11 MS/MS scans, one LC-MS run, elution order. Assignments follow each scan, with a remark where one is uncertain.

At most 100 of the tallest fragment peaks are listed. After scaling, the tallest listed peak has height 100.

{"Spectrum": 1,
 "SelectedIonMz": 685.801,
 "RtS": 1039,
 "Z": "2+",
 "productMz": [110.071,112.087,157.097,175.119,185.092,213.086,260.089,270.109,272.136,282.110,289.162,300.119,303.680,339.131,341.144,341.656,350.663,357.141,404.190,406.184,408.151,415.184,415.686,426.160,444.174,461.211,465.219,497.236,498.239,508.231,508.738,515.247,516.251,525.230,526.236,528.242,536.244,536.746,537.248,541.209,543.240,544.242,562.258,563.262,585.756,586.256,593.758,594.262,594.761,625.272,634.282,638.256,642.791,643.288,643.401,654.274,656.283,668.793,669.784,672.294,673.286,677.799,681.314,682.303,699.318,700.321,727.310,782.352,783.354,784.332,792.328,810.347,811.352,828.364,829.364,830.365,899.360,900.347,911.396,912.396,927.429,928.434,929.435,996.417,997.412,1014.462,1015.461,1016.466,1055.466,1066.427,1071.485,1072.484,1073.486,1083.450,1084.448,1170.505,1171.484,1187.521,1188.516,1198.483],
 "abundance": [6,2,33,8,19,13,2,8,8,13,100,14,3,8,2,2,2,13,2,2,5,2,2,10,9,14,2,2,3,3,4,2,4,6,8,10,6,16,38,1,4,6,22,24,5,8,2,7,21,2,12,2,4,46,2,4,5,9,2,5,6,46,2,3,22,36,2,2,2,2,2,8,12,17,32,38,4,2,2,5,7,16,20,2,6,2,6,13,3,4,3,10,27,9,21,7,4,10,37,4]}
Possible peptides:
1. SPDGSVEHTGDNR | firm, 99%
Elemental formula: C53H83N19O24
Order not shown by the fragments: S1-P2
Assignments: H immonium (110.07) | R-NH3 immonium (112.09) | a2 (157.10) | y1 (175.12) | b2 (185.09) | DGS internal (260.09) | PDG internal (270.11) | y2-NH3 (272.14) | b3-H2O (282.11) | y2 (289.16) | b3 (300.12) | b4-H2O (339.13) | b4 (357.14) | y3 (404.19) | b5-H2O (426.16) | b5 (444.17) | y4 (461.21) | a6 (515.25) | b6-H2O (525.23) | y10 2+ (536.24) | b6 (543.24) | y5 (562.26) | y11 2+ (593.76) | b7-H2O (654.27) | y6-H2O (681.31) | y6 (699.32) | y7-H2O (810.35) | y7 (828.36) | y8 (927.43) | y9 (1014.46) | y10 (1071.49)

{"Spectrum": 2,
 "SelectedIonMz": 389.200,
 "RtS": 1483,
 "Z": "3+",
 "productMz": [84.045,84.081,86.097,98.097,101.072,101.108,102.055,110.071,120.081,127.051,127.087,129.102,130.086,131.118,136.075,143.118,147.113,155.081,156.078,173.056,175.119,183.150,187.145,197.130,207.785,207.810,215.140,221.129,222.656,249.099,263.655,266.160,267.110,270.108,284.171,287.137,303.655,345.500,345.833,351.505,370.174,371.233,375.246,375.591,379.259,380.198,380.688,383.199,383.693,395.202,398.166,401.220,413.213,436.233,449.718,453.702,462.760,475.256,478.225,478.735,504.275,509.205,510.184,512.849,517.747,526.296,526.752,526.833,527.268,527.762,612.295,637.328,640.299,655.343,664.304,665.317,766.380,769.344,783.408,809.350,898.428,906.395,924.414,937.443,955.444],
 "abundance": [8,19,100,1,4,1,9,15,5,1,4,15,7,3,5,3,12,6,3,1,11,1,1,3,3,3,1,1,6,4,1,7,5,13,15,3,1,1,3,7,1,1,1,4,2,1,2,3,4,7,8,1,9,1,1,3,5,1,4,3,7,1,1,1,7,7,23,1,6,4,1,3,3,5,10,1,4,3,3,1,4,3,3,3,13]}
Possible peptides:
1. IPGDQEIEHK | firm, 99%
Elemental formula: C50H80N14O18
Order not shown by the fragments: none
Assignments: E-H2O immonium (84.05) | K-NH3 immonium (84.08) | L/I immonium (86.10) | Q immonium (101.07) | K immonium (101.11) | E immonium (102.06) | H immonium (110.07) | PG-CO internal (127.09) | y1-H2O (129.10) | y1-NH3 (130.09) | y1 (147.11) | PG internal (155.08) | GD internal (173.06) | a2 (183.15) | EH-H2O internal (249.10) | y4 2+ (263.66) | y2-H2O (266.16) | EH internal (267.11) | PGD internal (270.11) | y2 (284.17) | y9 3+ (351.51) | b4 (383.20) | y6-NH3 2+ (383.69) | y3-H2O (395.20) | PGDQ internal (398.17) | y3 (413.21) | y7 2+ (449.72) | y8 2+ (478.23) | y9-H2O 2+ (517.75) | y4 (526.30) | y9 2+ (526.75) | a6 (612.30) | y5-H2O (637.33) | b6 (640.30) | y5 (655.34) | y6-NH3 (766.38) | y6 (783.41) | y7 (898.43) | y8-H2O (937.44) | y8 (955.44)

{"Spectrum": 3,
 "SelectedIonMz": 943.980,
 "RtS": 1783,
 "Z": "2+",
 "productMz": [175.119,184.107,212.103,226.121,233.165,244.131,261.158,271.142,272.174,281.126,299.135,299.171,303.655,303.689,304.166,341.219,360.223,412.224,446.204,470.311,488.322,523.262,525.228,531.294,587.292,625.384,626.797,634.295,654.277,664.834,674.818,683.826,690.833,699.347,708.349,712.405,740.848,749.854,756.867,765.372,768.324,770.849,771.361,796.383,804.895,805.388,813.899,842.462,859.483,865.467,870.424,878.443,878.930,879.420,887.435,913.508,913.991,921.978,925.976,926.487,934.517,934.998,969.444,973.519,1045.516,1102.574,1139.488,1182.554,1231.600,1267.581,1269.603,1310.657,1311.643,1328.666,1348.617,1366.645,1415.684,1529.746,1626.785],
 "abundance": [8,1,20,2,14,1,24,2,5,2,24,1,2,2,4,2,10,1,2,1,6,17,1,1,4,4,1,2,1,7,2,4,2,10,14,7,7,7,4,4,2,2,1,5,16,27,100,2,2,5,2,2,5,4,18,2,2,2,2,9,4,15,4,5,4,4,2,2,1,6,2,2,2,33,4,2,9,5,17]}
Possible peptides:
1. IFPNSPEENFSHKVNK | firm, 99%
Elemental formula: C85H127N23O26
Order not shown by the fragments: N15-K16
Assignments: PN-CO internal (184.11) | PN internal (212.10) | a2 (233.17) | y2-NH3 (244.13) | b2 (261.16) | PNS-H2O internal (281.13) | PNS internal (299.14) | y3 (360.22) | FPNS internal (446.20) | y4-H2O (470.31) | y4 (488.32) | PNSPE internal (525.23) | y5 (625.38) | PNSPEE internal (654.28) | y11 2+ (664.83) | y12-H2O 2+ (699.35) | y12 2+ (708.35) | y6 (712.41) | y13-NH3 2+ (756.87) | y13 2+ (765.37) | b14-H2O 2+ (804.90) | b14-NH3 2+ (805.39) | b14 2+ (813.90) | y7-NH3 (842.46) | y7 (859.48) | y15-H2O 2+ (878.44) | y15-NH3 2+ (878.93) | y15 2+ (887.44) | y8 (973.52) | y9 (1102.57) | y10 (1231.60) | y11-H2O (1310.66) | y11-NH3 (1311.64) | y11 (1328.67) | y12 (1415.68) | y13 (1529.75) | b14 (1626.79)

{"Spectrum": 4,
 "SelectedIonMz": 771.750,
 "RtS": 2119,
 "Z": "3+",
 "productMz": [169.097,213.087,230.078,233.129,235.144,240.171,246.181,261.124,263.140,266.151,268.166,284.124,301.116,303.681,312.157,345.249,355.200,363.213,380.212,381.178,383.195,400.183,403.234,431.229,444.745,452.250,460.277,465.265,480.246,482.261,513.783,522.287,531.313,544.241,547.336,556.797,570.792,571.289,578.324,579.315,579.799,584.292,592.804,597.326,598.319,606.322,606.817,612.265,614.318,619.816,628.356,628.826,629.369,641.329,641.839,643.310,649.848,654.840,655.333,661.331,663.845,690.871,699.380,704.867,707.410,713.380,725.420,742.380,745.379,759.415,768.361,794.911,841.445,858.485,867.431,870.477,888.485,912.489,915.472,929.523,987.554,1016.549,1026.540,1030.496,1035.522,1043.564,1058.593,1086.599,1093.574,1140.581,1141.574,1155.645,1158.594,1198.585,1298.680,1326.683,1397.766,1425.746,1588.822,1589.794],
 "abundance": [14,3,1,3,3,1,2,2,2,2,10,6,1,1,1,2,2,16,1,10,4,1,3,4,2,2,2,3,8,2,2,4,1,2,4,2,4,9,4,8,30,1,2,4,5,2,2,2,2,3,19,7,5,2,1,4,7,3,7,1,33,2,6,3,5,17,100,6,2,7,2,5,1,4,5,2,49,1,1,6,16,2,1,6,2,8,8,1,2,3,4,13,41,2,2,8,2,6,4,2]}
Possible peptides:
1. KYVRPDVANDPAVYPPADVVK | firm, 99%
Elemental formula: C106H165N27O31
Order not shown by the fragments: K1-R4, P5-D6, V20-K21
Assignments: PA internal (169.10) | PD internal (213.09) | ND internal (230.08) | YP-CO internal (233.13) | YV-CO internal (235.14) | y2 (246.18) | YP internal (261.12) | YV internal (263.14) | PPA internal (266.15) | PAV internal (268.17) | DPA internal (284.12) | AND internal (301.12) | PDV internal (312.16) | y3 (345.25) | y7 2+ (363.21) | b6 2+ (380.21) | PPAD internal (381.18) | PDVA internal (383.20) | DVAN internal (400.18) | PAVY internal (431.23) | y8 2+ (444.75) | y4 (460.28) | b8 2+ (465.27) | PPADV internal (480.25) | PADVV internal (482.26) | b9 2+ (522.29) | y5 (531.31) | b4 (547.34) | b10-H2O 2+ (570.79) | b10-NH3 2+ (571.29) | y11 2+ (578.32) | PPADVV internal (579.32) | b10 2+ (579.80) | PDVAND internal (612.27) | b11-NH3 2+ (619.82) | b12-H2O 2+ (654.84) | b12-NH3 2+ (655.33) | b12 2+ (663.85) | b13-NH3 2+ (704.87) | y7-H2O (707.41) | b13 2+ (713.38) | y7 (725.42) | b6 (759.42) | b14 2+ (794.91) | b7 (858.49) | y8-H2O (870.48) | y8 (888.49) | b8-NH3 (912.49) | b8 (929.52) | y9 (987.55) | b9-NH3 (1026.54) | b9 (1043.56) | y10 (1058.59) | b10-H2O (1140.58) | b10-NH3 (1141.57) | y11 (1155.65) | b10 (1158.59) | a12 (1298.68) | b12 (1326.68) | b13 (1425.75) | b14 (1588.82)

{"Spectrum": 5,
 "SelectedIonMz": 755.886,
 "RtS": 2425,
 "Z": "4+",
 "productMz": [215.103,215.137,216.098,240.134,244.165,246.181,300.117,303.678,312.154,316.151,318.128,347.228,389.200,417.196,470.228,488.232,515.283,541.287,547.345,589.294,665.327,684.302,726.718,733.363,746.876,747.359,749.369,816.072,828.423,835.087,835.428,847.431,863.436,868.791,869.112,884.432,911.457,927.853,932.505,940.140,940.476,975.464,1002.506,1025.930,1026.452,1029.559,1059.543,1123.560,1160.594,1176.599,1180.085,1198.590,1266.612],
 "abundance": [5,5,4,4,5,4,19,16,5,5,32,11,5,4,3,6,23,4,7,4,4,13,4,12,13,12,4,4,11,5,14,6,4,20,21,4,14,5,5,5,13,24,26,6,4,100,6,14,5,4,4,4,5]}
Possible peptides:
1. TTDVTGSIELPKDKEM[Oxidation]VMPGDNVSITVK | fair, 75%
2. TTDVTGSIELPKDKEMVM[Oxidation]PGDNVSITVK | speculative, 15%
Same sequence; the site is what is uncertain.
Assignments for the leading candidate: DV internal (215.10) | IT internal (215.14) | y2 (246.18) | b3-H2O (300.12) | TDV internal (316.15) | b3 (318.13) | y3 (347.23) | a4 (389.20) | b4 (417.20) | y10 2+ (515.28) | y5 (547.35) | y23 3+ (835.09) | y23 3+ iso1 (835.43) | y24 3+ (868.79) | y9 (932.51) | y26 3+ (940.14) | y26 3+ iso1 (940.48) | y18 2+ (1002.51) | y10 (1029.56) | y20 2+ (1123.56) | y11 (1160.59)

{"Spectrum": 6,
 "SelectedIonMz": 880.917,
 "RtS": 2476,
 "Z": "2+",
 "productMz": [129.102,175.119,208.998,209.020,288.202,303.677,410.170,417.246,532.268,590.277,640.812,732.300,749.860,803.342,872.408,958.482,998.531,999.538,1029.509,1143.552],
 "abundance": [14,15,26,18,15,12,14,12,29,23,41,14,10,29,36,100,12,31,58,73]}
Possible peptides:
1. FDFAHNAPLTDDEIR | firm, 99%
Elemental formula: C78H113N21O26
Order not shown by the fragments: F1-D2, P8-D11
Assignments: y1 (175.12) | y2 (288.20) | b3 (410.17) | y3 (417.25) | y4 (532.27) | y11 2+ (640.81) | b6 (732.30) | y13 2+ (749.86) | b7 (803.34) | precursor-NH3 2+ (872.41) | y8 (958.48) | y9 (1029.51) | y10 (1143.55)

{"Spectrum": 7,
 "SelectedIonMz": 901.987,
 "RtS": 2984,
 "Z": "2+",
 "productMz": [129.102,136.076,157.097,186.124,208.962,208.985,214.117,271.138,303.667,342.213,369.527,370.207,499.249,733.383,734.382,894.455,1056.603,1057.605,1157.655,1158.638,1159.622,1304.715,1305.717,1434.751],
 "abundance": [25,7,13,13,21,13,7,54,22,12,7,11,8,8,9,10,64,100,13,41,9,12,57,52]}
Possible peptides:
1. GVNVEFTPLLSESAIAR | good, 90%
Elemental formula: C80H131N21O26
Order not shown by the fragments: G1-V2, P8-L10, S11-R17
Assignments: a2 (129.10) | b2 (157.10) | b3 (271.14) | y3-NH3 (342.21) | b4 (370.21) | b5 (499.25) | y7 (733.38) | y10 (1056.60) | y11 (1157.66) | y12 (1304.72)

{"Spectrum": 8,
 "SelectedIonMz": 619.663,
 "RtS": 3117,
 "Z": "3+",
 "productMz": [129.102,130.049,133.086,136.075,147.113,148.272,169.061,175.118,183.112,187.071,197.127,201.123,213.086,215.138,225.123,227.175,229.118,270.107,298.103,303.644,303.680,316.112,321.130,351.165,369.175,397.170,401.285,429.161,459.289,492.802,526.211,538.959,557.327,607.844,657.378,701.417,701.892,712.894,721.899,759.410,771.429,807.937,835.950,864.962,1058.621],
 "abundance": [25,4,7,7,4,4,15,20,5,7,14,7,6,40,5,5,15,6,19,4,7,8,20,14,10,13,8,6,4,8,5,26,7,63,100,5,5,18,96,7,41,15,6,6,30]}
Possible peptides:
1. EGEIDVTEQAIRDIIR | firm, 99%
Elemental formula: C78H133N23O29
Order not shown by the fragments: E1-G2, I4-D5, T7-E8, Q9-D13
Assignments: b2-H2O (169.06) | y1 (175.12) | VT-H2O internal (183.11) | b2 (187.07) | VT internal (201.12) | II internal (227.18) | ID internal (229.12) | b3-H2O (298.10) | b3 (316.11) | y3 (401.29) | y8 2+ (492.80) | b5-H2O (526.21) | y10 2+ (607.84) | y11 2+ (657.38) | y13 2+ (771.43) | y14 2+ (835.95)

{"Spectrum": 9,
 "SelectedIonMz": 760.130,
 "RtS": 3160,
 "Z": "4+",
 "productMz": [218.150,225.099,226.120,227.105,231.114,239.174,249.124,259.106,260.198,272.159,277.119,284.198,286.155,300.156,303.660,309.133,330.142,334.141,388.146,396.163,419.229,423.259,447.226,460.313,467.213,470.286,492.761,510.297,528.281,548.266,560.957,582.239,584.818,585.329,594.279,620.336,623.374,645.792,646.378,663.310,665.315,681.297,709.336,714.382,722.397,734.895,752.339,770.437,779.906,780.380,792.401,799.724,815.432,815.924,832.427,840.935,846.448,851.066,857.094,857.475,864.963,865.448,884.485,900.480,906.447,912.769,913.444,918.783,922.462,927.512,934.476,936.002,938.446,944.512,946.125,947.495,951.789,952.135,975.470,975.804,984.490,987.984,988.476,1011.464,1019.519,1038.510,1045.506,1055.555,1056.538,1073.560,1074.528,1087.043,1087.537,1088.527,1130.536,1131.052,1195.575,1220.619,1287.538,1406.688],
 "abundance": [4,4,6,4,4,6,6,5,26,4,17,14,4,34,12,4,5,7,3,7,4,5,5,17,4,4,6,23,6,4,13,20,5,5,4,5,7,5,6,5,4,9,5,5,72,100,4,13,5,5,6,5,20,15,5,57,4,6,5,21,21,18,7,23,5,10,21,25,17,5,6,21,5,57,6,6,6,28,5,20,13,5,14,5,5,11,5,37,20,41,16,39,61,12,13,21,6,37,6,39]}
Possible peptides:
1. LAVWGNHSPTMYPDFRFATAEGESLLK | firm, 99%
Elemental formula: C139H205N35O40S
Order not shown by the fragments: G5-N6, F15-A18, A20-E21, G22-E23, S24-L25, L26-K27
Assignments: y2 (260.20) | b3 (284.20) | GNH internal (309.13) | GNHS internal (396.16) | y4 (460.31) | b4 (470.29) | y15 3+ (560.96) | y6 (646.38) | y13 2+ (734.90) | y14 2+ (792.40) | y21 3+ (799.72) | y15-NH3 2+ (832.43) | y15 2+ (840.94) | y8 (846.45) | b8 (865.45) | y16-H2O 2+ (913.44) | y24 3+ (918.78) | y16 2+ (922.46) | y9 (947.50) | y25 3+ (951.79) | y26 3+ (975.47) | y17 2+ (987.98) | y18 2+ (1038.51) | b10-H2O (1045.51) | y19 2+ (1087.04) | b19-H2O 2+ (1087.54) | y20 2+ (1130.54)

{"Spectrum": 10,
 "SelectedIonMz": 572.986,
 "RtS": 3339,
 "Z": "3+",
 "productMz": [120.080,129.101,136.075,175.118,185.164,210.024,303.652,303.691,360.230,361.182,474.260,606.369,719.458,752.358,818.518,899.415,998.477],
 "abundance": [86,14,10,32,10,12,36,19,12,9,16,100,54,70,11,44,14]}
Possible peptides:
1. HGVITEDFVLGVFKR | good, 90%
Elemental formula: C80H125N21O21
Order not shown by the fragments: H1-D7, G11-K14
Assignments: F immonium (120.08) | y1 (175.12) | y5 2+ (303.69) | y6 2+ (360.23) | y5 (606.37) | y6 (719.46) | b7 (752.36) | y7 (818.52) | b8 (899.42) | b9 (998.48)

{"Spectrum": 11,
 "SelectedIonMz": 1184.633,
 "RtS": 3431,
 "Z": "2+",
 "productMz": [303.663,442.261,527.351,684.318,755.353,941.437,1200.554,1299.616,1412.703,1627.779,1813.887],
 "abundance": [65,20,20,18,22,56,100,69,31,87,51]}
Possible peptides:
1. ILASGLSVSQLVSTAWASASTYR | good, 90%
Elemental formula: C105H170N28O34
Order not shown by the fragments: I1-G5, S7-V8, S9-Q10, S13-A15, S18-R23
Assignments: b5 (442.26) | y6 (684.32) | y7 (755.35) | y8 (941.44) | y11 (1200.55) | y12 (1299.62) | y13 (1412.70) | y15 (1627.78) | y17 (1813.89)

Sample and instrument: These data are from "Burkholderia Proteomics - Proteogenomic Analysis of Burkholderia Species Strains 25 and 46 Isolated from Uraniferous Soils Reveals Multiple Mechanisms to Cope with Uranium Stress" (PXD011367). The origin of the sample is Burkholderia sp. H5.7(2011). Sample conditions: strain: SRS-46; genome: SAMN08567954; material: cells; treatment: uranyl nitrate; dose: 1000 µM uranium; time: 1 day; medium: 4 M medium with 0.04% yeast extract. The enzyme used for digestion was trypsin. The peptides were measured on Q Exactive.